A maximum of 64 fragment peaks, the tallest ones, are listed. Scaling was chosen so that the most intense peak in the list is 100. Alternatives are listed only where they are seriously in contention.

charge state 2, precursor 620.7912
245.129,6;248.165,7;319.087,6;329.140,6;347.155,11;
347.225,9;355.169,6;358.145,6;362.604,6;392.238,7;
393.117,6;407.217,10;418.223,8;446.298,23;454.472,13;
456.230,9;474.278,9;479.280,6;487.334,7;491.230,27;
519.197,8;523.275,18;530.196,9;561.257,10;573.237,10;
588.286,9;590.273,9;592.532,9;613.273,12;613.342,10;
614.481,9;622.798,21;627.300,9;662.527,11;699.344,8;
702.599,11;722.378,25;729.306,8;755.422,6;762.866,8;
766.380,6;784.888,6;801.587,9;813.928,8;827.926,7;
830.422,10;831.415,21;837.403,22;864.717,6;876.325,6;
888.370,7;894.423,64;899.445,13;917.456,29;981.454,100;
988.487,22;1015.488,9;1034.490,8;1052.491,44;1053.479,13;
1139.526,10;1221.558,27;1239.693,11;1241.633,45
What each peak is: 347.23 = y3 +SLK; 446.30 = y4 +V; 722.38 = y6 +EM[Oxidation]; 837.40 = y7 +D; 894.42 = y8 +G; 981.45 = y9 +S; 491.23 = y9++; 1052.49 = y10 +A; 1139.53 = y11 +S; 347.16 = b4; 519.20 = b6 +GD; 830.42 = y8-CH4SO; 917.46 = y9-CH4SO; 988.49 = y10-CH4SO; 1034.49 = y10-H2O; 561.26 = y11-H2O++; 329.14 = b4-H2O; 876.33 = b9-H2O
Likeliest peptide: TSASGDEM[Oxidation]VSLK - 0.99
Modified residues: oxidation on M8 | Calculated mass: 1239.5653 Da | Precursor error: +2.1 ppm | Share of listed intensity explained: 48% | Backbone bonds with an ion: 8 of 11 | From protein: Heat shock protein HSP 90-alpha (Hsp90aa1, P07901) | Protein's organism: Mus musculus | Termini: one end was not made by the enzyme | Residues whose order the peaks leave open: E7-M8, S10-K12

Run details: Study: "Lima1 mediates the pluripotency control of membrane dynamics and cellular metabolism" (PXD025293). Sample: Mus musculus. Conditions of this sample: treatment: proximity-dependent biotinylation of Lima1 interactors; extract: anti-biotin antibody enrichment of biotinylated peptides. Cleaved with trypsin. Acquired on timsTOF Pro. The peak lists were processed by MaxQuant, which moves fragments of known charge to their 1+ m/z.